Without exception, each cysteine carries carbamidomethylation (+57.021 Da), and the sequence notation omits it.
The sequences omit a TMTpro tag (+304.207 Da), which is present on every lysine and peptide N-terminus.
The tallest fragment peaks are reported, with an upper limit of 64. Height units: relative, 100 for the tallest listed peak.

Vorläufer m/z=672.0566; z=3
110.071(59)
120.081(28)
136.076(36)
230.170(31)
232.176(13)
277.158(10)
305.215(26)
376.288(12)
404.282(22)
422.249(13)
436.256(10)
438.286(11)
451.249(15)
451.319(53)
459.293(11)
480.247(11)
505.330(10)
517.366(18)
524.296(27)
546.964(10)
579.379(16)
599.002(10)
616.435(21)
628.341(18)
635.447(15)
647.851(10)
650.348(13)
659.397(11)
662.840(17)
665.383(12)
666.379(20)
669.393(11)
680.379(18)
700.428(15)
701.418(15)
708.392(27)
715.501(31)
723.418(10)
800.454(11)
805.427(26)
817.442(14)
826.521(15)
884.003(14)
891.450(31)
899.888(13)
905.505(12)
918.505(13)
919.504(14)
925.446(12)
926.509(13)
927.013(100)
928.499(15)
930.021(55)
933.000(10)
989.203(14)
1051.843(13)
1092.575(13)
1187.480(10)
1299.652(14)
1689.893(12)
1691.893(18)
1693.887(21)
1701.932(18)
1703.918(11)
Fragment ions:
mz,ion
110.071,H immonium
120.081,F immonium
305.215,tag ion
376.288,a1
404.282,b1
422.249,y5(2+)
451.319,y1
505.330,y2-NH3
517.366,b2
524.296,y7(2+)
616.435,b3
635.447,y3
650.348,y9(2+)
666.379,p-NH3(3+)
715.501,b4
1299.652,y9
Peptide call: VLVVHDGFEGLAK plus a sodium ion in place of a proton (+21.982 Da), site not determined
Estimated confidence: 90%
Protein: ATP-dependent 6-phosphofructokinase, muscle type (PFKM, P08237) | Location: 433-445 | Observed mass: 2013.148 Da

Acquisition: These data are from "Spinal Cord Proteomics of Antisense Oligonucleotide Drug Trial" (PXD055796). The sample is from Homo sapiens. Conditions of this sample: run type: fraction series; material: spinal cord tissue; extract: high-pH reversed-phase peptide fraction; fraction: 06. Digestion was done with trypsin. The peptide ions were fragmented by HCD; the mass spectrometer was Orbitrap Astral.